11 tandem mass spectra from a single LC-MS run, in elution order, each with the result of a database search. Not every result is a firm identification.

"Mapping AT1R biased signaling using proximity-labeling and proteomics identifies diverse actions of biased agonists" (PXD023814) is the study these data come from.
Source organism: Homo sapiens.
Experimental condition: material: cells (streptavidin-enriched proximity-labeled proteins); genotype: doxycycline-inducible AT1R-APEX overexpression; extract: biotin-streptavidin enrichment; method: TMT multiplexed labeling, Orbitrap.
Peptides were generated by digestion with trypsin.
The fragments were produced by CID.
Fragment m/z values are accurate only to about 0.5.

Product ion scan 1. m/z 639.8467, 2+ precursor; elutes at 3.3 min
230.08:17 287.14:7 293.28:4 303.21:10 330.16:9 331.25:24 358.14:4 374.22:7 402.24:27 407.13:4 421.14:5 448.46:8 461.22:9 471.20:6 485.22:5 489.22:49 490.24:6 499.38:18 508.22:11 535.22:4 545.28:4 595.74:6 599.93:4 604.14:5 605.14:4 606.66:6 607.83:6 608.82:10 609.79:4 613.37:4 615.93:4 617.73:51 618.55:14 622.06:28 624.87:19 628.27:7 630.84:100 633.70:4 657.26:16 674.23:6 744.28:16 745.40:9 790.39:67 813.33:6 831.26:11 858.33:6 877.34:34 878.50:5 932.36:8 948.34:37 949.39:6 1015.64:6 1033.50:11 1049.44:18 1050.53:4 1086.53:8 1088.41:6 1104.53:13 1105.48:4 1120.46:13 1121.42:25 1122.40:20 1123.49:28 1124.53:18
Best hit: (tmt)-TASPASSTTAR - confident
Mods: a TMT 6/10/11-plex tag on the N-terminus
Matched intensity: 59%
Protein match: PDZ and LIM domain protein 1 (PDLIM1, O00151)
Precursor neutral mass: 1277.679 Da
Interpreted peaks: 303.21: a1+, 330.16: y3-NH3+, 331.25: b1+, 374.22: a2+, 402.24: b2+, 461.22: a3+, 471.20: b3-H2O+, 489.22: b3+, 490.24: b3+ iso1, 535.22: y5+, 604.14: y6-H2O+, 622.06: y6+, 630.84: prec-H2O++, 657.26: b5+, 744.28: b6+, 745.40: b6+ iso1, 790.39: y8+, 813.33: b7-H2O+, 831.26: b7+, 877.34: y9+, 878.50: y9+ iso1, 932.36: b8+, 948.34: y10+, 949.39: y10+ iso1, 1015.64: b9-H2O+, 1033.50: b9+, 1086.53: b10-H2O+, 1104.53: b10+, 1105.48: b10+ iso1

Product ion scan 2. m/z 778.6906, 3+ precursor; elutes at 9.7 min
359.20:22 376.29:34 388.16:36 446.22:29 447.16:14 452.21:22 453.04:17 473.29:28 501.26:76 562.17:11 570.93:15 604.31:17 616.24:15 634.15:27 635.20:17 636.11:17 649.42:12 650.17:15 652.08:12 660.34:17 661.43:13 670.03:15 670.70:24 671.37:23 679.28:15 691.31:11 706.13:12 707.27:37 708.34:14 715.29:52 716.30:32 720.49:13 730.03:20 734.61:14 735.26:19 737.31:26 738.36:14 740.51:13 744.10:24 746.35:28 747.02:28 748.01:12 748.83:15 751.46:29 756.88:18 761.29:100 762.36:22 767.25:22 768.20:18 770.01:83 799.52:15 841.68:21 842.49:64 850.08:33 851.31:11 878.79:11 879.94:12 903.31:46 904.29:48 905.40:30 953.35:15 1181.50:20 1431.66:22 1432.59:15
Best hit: (tmt)-TASDTDSSYC(cam)IPTAGMSPSR picked at isotope +1 - possible
Precursor neutral mass: 2333.050 Da (M+1 peak)
Interpreted peaks: 359.20: y3+, 446.22: y4+, 452.21: y9++, 604.31: b4+, 616.24: y6-H2O+, 634.15: y6+, 650.17: b10-H2O++, 670.70: y12++, 850.08: b14++, 878.79: b15++, 903.31: y9+

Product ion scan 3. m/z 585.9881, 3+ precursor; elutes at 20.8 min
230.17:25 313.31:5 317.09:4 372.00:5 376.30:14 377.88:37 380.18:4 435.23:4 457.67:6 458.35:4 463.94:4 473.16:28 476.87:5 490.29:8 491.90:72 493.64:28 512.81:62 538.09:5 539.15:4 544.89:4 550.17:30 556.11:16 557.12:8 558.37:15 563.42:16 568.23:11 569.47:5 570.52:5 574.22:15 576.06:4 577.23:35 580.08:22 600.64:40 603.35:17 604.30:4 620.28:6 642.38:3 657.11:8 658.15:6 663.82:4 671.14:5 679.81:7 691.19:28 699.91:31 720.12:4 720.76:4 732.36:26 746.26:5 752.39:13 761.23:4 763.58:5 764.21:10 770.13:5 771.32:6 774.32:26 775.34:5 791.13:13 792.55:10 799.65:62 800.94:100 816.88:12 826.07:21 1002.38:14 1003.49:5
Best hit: (tmt)-SLQSELDEINK(tmt) plus a sodium ion in place of a proton (+21.982 Da), site not determined - probable
Protein match: Occludin (OCLN, Q16625)
Precursor neutral mass: 1754.942 Da
Interpreted peaks: 317.09: b1+, 376.30: y1+, 473.16: y2-NH3+, 490.29: y2+, 491.90: y6++, 512.81: b7++, 556.11: y7++, 558.37: b3+, 568.23: b8-H2O++, 577.23: b8++, 580.08: prec-H2O+++, 603.35: y3+, 604.30: y3+ iso1, 663.82: y9++, 691.19: b10++, 732.36: y4+, 774.32: b5+, 775.34: b5+ iso1

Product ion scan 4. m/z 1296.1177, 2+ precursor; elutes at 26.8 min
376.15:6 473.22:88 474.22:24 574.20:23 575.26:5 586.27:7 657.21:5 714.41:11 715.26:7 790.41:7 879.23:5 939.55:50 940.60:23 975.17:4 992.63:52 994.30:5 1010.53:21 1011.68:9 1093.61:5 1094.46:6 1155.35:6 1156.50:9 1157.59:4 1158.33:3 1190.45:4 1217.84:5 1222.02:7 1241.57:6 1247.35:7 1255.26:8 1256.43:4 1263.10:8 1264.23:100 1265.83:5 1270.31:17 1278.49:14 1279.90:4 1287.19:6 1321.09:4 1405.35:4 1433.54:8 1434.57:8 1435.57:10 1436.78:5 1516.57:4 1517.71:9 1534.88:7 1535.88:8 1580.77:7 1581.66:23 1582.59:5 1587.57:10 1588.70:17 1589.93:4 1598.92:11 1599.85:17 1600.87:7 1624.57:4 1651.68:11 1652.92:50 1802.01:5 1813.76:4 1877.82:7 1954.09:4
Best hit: (tmt)-DNDSESDYMFM(ox)APGAGAIPK(tmt) picked at isotope +1 - confident
Mods: a TMT 6/10/11-plex tag on the N-terminus, oxidation on M11 and a TMT 6/10/11-plex tag on K20
Matched intensity: 50%
Protein match: Insulin receptor substrate 4 (IRS4, O14654)
Precursor neutral mass: 2590.221 Da (M+1 peak)
Interpreted peaks: 376.15: y1+, 473.22: y2+, 474.22: y2+ iso1, 574.20: b3+, 575.26: b3+ iso1, 586.27: y3+, 657.21: y4+, 714.41: y5+, 790.41: b5+, 939.55: y8+, 940.60: y8+ iso1, 975.17: b7-NH3+, 992.63: y9-H2O+ or b7+, 1010.53: y9+, 1011.68: y9+ iso1, 1155.35: b8+, 1433.54: b10+, 1434.57: b10+ iso1, 1435.57: y12+, 1581.66: y13-NH3+, 1582.59: y13-NH3+ iso1, 1598.92: y13+, 1651.68: b12+

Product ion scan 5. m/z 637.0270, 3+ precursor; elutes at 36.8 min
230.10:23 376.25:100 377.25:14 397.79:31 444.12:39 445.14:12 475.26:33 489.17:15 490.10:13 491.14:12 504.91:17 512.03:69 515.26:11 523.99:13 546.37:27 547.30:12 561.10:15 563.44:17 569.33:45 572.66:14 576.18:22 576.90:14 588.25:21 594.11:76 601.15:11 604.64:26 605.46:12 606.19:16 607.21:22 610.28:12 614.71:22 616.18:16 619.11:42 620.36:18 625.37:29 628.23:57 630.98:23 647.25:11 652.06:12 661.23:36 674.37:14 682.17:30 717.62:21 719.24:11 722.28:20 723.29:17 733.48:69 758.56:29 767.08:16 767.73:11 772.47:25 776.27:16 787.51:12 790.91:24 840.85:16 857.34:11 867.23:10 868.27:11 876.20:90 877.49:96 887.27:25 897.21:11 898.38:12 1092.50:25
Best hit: (tmt)-VDANEEVEALIVK(tmt), carrying a sodium ion in place of a proton (+21.982 Da) at an undetermined site - probable
Protein match: Multidrug resistance-associated protein 1 (ABCC1, P33527)
Precursor neutral mass: 1908.059 Da
Interpreted peaks: 376.25: y1+, 377.25: y1+ iso1, 444.12: b2+ or b6++, 475.26: y2+, 512.03: y7++, 515.26: b3+, 569.33: b8++, 576.18: y8++, 588.25: y3+, 604.64: b9++, 630.98: prec-H2O+++, 661.23: b10++, 733.48: y11++, 758.56: b12-H2O++ or b5+, 767.73: b12++, 772.47: y5+, 790.91: y12++, 887.27: b6+

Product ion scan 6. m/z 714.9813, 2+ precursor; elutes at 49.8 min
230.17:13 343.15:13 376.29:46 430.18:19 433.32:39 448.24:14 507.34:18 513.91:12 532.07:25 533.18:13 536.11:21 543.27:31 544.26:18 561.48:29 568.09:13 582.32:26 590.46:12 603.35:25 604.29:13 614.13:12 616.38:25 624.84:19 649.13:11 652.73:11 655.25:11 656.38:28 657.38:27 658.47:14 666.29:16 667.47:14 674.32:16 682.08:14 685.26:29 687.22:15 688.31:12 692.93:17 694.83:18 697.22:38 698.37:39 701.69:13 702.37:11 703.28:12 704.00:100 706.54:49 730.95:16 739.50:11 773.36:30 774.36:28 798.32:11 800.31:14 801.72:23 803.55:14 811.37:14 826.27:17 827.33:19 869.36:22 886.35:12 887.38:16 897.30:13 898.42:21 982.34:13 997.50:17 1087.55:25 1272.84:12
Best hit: (tmt)-ISLIGLAVGK(tmt) - confident
Mods: a TMT 6/10/11-plex tag on the N-terminus and a TMT 6/10/11-plex tag on K10
Matched intensity: 19%
Protein match: Importin-5 (IPO5, O00410)
Precursor neutral mass: 1427.948 Da
Interpreted peaks: 343.15: b1+, 376.29: y1+, 430.18: b2+, 433.32: y2+, 543.27: b3+, 603.35: y4+, 604.29: y4+ iso1, 656.38: b4+, 773.36: y6+, 886.35: y7+

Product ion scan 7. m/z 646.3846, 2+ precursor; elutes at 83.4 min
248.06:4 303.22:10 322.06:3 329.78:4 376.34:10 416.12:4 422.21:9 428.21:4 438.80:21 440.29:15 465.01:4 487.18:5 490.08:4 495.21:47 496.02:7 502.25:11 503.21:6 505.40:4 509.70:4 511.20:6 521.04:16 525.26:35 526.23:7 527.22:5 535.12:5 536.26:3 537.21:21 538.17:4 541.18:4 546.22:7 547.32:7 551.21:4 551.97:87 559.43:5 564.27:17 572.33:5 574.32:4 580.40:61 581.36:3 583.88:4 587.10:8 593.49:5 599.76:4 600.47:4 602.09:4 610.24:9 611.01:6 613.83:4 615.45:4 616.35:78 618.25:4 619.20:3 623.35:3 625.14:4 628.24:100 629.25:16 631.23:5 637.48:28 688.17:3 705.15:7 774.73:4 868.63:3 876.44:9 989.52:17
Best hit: (tmt)-FPIFAALLGN - possible
Precursor neutral mass: 1290.755 Da
Interpreted peaks: 303.22: y3+, 416.12: y4+, 487.18: y5+, 559.43: a3+, 637.48: prec-H2O++, 876.44: b6+, 989.52: b7+

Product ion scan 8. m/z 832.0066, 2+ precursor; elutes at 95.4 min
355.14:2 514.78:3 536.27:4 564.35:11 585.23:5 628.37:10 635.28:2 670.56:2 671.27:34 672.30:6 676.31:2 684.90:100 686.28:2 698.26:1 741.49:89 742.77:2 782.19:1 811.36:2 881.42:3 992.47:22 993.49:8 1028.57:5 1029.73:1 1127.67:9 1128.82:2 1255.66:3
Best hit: (tmt)-LNTIPLFVQLLY - probable
Mods: a TMT 6/10/11-plex tag on the N-terminus
Matched intensity: 30%
Precursor neutral mass: 1661.999 Da
Interpreted peaks: 536.27: y4+, 635.28: y5+, 671.27: b4+, 672.30: b4+ iso1, 881.42: b6+, 992.47: y8+, 993.49: y8+ iso1, 1028.57: b7+, 1029.73: b7+ iso1, 1127.67: b8+, 1128.82: b8+ iso1, 1255.66: b9+

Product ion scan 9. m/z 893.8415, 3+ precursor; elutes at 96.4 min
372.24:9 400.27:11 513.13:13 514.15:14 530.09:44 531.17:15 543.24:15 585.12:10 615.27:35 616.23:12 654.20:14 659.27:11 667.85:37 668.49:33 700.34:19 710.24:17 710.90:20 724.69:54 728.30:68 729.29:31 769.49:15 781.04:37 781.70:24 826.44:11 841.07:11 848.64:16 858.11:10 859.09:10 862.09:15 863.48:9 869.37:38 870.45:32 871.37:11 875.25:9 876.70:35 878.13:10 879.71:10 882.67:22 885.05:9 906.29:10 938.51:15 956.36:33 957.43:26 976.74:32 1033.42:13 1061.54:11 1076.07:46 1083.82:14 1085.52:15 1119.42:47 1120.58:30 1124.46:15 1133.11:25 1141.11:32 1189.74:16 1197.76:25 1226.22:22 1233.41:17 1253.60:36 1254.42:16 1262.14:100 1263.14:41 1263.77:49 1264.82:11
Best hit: none found
Precursor neutral mass: 2678.503 Da

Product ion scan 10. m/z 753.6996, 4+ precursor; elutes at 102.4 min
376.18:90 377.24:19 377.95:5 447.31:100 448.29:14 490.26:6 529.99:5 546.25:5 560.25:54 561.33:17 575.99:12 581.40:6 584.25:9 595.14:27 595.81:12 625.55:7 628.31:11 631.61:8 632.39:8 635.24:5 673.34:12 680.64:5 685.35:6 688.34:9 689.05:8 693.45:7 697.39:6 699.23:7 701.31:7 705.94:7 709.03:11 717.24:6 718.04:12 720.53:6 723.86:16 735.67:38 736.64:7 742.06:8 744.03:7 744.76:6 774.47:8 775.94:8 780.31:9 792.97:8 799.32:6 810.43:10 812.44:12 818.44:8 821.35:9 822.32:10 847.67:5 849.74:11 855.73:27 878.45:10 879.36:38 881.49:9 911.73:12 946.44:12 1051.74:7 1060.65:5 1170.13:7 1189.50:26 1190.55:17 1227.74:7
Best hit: (tmt)-AGLITNFNEPINQIATQIAVLIAK(tmt) picked at isotope +1 - probable
Mods: a TMT 6/10/11-plex tag on the N-terminus and a TMT 6/10/11-plex tag on K24
Matched intensity: 48%
Protein match: Importin-11 (IPO11, Q9UI26)
Precursor neutral mass: 3010.769 Da (M+1 peak)
Interpreted peaks: 376.18: y1+, 377.24: y1+ iso1, 447.31: y2+, 448.29: y2+ iso1, 560.25: y3+, 561.33: y3+ iso1, 584.25: b4+, 673.34: y4+, 685.35: b5+, 799.32: b6+, 812.44: b13-H2O++, 821.35: b13++, 878.45: b14++, 911.73: y15++, 946.44: b7+, 1189.50: b9+, 1190.55: b9+ iso1

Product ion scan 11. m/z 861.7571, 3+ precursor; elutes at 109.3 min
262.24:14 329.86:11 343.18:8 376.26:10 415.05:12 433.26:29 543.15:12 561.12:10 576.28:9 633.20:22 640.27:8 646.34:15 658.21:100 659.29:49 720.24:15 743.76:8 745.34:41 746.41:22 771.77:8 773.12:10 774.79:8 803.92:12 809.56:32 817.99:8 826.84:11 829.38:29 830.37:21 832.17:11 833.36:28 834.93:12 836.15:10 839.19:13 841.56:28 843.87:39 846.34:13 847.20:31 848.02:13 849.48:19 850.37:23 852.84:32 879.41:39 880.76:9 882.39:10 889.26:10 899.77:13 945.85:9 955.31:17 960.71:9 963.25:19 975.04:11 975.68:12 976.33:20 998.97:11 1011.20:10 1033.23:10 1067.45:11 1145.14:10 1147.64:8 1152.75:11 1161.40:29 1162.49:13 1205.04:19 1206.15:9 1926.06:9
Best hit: (tmt)-LSSEVSGSGSGNFGEEGN(deam)PQGK(tmt) - likely; or (tmt)-LSSEVSGSGSGN(deam)FGEEGNPQGK(tmt) - unlikely
Too few site-determining ions to place the modification firmly.
Protein match: Insulin receptor substrate 4 (IRS4, O14654)
Precursor neutral mass: 2582.249 Da
Interpreted peaks (best match): 329.86: y4++, 343.18: b1+, 376.26: y1+, 433.26: y2+, 640.27: y4-H2O+, 646.34: b4+ or b12++, 658.21: y4+, 659.29: y4+ iso1, 720.24: b13++, 745.34: b5+, 746.41: b5+ iso1, 803.92: b15-H2O++, 830.37: y6+, 889.26: b7+, 963.25: b18++, 976.33: b8+